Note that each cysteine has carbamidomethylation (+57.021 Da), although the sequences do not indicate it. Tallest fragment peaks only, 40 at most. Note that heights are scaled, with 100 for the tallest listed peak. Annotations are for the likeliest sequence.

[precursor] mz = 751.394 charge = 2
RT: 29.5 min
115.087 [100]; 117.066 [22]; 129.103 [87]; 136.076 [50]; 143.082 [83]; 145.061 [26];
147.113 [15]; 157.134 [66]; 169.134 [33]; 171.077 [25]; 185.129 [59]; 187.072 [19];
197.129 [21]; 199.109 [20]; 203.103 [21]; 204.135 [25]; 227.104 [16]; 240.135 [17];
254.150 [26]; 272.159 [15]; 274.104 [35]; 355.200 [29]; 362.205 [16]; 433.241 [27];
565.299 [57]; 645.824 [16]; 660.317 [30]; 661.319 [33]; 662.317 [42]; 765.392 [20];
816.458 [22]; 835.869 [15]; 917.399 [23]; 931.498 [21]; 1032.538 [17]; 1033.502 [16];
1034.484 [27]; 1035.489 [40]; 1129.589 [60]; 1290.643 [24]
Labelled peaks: 147.113 y1 +K; 362.205 y3 +SQ; 433.241 y4 +A; 816.458 y8; 931.498 y9 +D; 1032.538 y10 +T; 1129.589 y11 +P; 565.299 y11++; 185.129 b2 +AL; 272.159 b3 +S; 129.103 y1-H2O; 254.150 b3-H2O; 355.200 b4-H2O; 157.134 a2; 274.104 internal TDG
Likeliest peptide: ALSTPTDGNLVASQK [99%]
PTMs: none
Share of listed intensity explained: 42%
Precursor neutral mass: 1500.773 Da
Stretches of unproven order: A1-L2, G8-V11, S13-Q14

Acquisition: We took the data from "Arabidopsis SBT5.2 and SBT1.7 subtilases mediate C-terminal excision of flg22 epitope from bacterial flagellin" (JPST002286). The study sought Arabidopsis apoplastic proteases that cleave bacterial flagellin at the C-terminus of the flg22 epitope. Proteins secreted into submerged culture medium were separated by native two-dimensional electrophoresis, active gel pieces were found with a fluorescence-quenching substrate and identified by in-gel digestion proteomics. Flagellin digests made with medium from wild-type and subtilase mutant plants were compared, and the leaf apoplast proteome was compared with the submerged culture medium proteome. Recorded for this sample: organism: Arabidopsis thaliana; strain: Columbia; material: submerged culture medium; genotype: wild type; medium: B5 liquid medium with 1% sucrose; extract: Lys-C/trypsin digest. The proteins underwent trypsin digestion. The peptide ions were fragmented by HCD; the mass spectrometer was Q Exactive.